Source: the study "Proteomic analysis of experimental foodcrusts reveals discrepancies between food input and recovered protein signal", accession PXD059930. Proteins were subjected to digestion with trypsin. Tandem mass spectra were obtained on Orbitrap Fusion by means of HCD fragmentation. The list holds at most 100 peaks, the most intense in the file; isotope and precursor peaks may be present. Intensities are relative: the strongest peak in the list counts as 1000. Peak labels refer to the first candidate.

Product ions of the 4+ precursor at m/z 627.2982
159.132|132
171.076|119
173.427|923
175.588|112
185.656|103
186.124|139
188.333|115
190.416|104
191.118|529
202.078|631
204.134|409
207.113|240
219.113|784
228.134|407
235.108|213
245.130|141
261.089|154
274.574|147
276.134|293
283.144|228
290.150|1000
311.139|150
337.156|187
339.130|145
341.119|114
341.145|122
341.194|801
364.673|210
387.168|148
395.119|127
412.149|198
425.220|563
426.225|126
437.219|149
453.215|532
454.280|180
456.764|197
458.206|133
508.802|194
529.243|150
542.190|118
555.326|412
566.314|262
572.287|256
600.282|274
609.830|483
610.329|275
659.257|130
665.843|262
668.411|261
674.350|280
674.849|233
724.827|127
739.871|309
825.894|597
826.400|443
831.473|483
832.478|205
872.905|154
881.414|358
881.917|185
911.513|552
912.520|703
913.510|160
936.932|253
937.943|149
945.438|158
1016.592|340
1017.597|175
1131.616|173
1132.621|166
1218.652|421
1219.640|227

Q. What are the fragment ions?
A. y2 (204.134), y3 (341.194), y4 (454.280), y5 (555.326), y6 (668.411), y7 (831.473), y9 (1016.592), y9^2 (508.802), y10 (1131.616), y10^2 (566.314), y11 (1218.652), y11^2 (609.830), y12^2 (674.350), y13^2 (739.871), y15^2 (825.894), b2 (219.113), b3 (290.150), b4 (453.215), b5 (600.282), y2-H2O (186.124), y12-NH3^2 (665.843), y16-NH3^2 (881.414), y17-NH3^2 (945.438), a2 (191.118), a4 (425.220), a5 (572.287), internal AY-CO (207.113), internal AY (235.108), internal ME (261.089), internal FQ (276.134), internal YF-CO (283.144), internal YF (311.139), a4 M+1 (426.225), y11^2 M+1 (610.329), y12^2 M+1 (674.849), y15^2 M+1 (826.400), y7 M+1 (832.478), y16-NH3^2 M+1 (881.917), y9 M+1 (1017.597), y10 M+1 (1132.621)

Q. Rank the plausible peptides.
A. FAAYFQQGDMESN[+0.9840]GKYITIHGK (prob. 99%)

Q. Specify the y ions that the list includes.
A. y2, y3, y4, y5, y6, y7, y9, y10, y11, y12, y13 and y15.

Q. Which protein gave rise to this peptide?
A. Glucose-6-phosphate isomerase (LOC106587569, A0A1S3PV75, Salmo salar), residues 347 to 368.